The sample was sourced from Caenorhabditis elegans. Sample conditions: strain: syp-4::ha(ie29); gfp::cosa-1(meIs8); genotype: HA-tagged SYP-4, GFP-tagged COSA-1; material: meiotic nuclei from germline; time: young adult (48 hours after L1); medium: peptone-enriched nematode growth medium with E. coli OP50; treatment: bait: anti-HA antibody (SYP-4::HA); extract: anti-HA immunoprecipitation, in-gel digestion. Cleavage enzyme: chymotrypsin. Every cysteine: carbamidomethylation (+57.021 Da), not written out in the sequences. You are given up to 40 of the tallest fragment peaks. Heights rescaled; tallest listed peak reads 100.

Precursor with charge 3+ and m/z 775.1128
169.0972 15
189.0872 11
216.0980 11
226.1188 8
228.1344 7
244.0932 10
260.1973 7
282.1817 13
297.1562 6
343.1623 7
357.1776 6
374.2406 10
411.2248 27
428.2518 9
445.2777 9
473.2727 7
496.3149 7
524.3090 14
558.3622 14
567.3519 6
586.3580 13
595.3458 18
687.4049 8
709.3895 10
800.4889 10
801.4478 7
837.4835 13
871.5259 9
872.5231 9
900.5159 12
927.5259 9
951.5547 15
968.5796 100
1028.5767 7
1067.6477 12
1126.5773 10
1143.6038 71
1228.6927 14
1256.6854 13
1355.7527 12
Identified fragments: 260.20: y2; 374.24: y3; 445.28: y4; 558.36: y5; 687.40: y6; 800.49: y7; 871.53: y8; 968.58: y9; 1067.65: y10; 473.27: b4; 586.36: b5; 801.45: b7; 900.52: b8; 1028.58: b9; 1143.60: b10; 1256.69: b11; 1355.75: b12; 428.25: y4-17; 951.55: y9-17; 228.13: b4-18^2; 1126.58: b10-17; 189.09: a2; 872.52: a8; 1228.69: a11; 169.10: internal PA; 216.10: internal SQ; 244.09: internal QD; 282.18: internal PAL; 343.16: internal VQD; 357.18: internal QDI; 411.22: internal PALE; 524.31: internal PALEL; 595.35: internal PALELA
Proposed peptides:
1) SEKKISQVQDIVPALELANKL, probability 99%
PTMs: none; Chemical formula: C103H179N27O33; Theoretical neutral mass: 2322.3159 Da; Mass error: +0.3 ppm; Share of listed intensity explained: 90%; Cleavages seen: 15 of 20; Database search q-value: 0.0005; Stretches of unproven order: S1-K4, S6-Q7, K20-L21